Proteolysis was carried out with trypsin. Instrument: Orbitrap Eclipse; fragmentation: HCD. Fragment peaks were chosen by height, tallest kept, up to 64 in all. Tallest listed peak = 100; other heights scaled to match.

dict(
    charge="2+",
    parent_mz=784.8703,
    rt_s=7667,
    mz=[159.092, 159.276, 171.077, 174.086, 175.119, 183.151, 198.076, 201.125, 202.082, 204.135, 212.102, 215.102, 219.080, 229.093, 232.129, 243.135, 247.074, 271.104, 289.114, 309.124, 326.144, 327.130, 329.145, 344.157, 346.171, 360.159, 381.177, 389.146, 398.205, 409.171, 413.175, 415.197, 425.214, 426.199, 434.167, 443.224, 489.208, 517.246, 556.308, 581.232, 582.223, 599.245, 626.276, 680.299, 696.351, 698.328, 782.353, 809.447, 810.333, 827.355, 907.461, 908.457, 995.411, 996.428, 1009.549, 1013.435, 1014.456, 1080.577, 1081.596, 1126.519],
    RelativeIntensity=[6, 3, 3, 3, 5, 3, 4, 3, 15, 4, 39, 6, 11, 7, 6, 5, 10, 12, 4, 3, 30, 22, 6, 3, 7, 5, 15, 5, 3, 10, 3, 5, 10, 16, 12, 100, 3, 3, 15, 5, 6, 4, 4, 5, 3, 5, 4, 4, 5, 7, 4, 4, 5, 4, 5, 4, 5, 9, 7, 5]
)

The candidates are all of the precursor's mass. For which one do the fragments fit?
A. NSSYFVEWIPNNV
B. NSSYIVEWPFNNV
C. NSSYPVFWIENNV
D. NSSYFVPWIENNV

A.

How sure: almost certain
Fragment ions: 159.092 is immonium W, 174.086 is a(2)+, 202.082 is b(2)+, 212.102 is internal-PN, 215.102 is y(2)-NH3+, 229.093 is internal-NN, 232.129 is y(2)+, 271.104 is b(3)-H2O+, 289.114 is b(3)+, 326.144 is internal-PNN, 329.145 is y(3)-NH3+, 346.171 is y(3)+, 415.197 is internal-VEW, 425.214 is y(4)-H2O+, 426.199 is y(4)-NH3+, 434.167 is b(4)-H2O+, 443.224 is y(4)+, 556.308 is y(5)+, 581.232 is b(5)-H2O+, 582.223 is b(5)-NH3+, 599.245 is b(5)+, 680.299 is b(6)-H2O+, 810.333 is b(7)-NH3+, 827.355 is b(7)+, 1013.435 is b(8)+, 1126.519 is b(9)+